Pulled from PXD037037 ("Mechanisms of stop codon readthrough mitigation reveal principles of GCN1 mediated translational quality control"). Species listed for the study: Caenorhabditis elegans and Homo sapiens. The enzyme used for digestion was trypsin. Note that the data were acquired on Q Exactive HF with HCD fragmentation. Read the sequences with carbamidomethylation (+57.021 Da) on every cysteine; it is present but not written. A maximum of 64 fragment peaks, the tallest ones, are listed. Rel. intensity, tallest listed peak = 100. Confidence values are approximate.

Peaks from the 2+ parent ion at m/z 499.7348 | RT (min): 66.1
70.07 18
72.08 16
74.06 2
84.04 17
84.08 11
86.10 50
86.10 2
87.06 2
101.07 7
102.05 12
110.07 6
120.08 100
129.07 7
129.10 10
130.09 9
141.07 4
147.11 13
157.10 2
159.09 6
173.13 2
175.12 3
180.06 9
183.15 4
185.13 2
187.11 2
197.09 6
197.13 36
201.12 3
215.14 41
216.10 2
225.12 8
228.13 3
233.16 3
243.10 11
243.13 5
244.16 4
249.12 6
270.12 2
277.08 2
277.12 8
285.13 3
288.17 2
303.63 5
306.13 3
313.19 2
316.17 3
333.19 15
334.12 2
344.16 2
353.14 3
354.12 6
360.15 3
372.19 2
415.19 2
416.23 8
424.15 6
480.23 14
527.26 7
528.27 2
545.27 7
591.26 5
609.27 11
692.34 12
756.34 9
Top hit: ELFEM(ox)WK, 0.99
Mods: oxidation on M5 | Molecular formula: C47H67N9O13S | Theoretical neutral mass: 997.4579 Da | Matched intensity: 67% | Bonds covered: 5 of 6 | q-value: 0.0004 | Protein match: Large ribosomal subunit protein mL44 (MRPL44, Q9H9J2) | Position in protein: 227-233 | Taxon: Homo sapiens | Order not shown by the fragments: E1-L2
Fragment annotation:
* 120.08 = Imm-F
* 86.10 = Imm-L/I
* 215.14 = a_2
* 84.04 = Imm-E-H2O
* 333.19 = y_2
* 480.23 = y_3
* 147.11 = y_1
* 102.05 = a_1
* 692.34 = y_5-CH4SO
* 609.27 = y_4
* 84.08 = Imm-K-NH3
* 129.10 = y_1-H2O
* 756.34 = y_5
* 130.09 = y_1-NH3
* 277.12 = int. FE
* 416.23 = y_3-CH4SO
* 225.12 = b_2-H2O
* 545.27 = y_4-CH4SO
* 249.12 = int. FE-CO
* 159.09 = Imm-W
* 424.15 = int. FEM(ox)
* 591.26 = y_4-H2O
* 243.13 = b_2
* 316.17 = y_2-NH3
* 306.13 = int. M(ox)W-CO
* 277.08 = int. EM(ox)
* 334.12 = int. M(ox)W
* 372.19 = b_3-H2O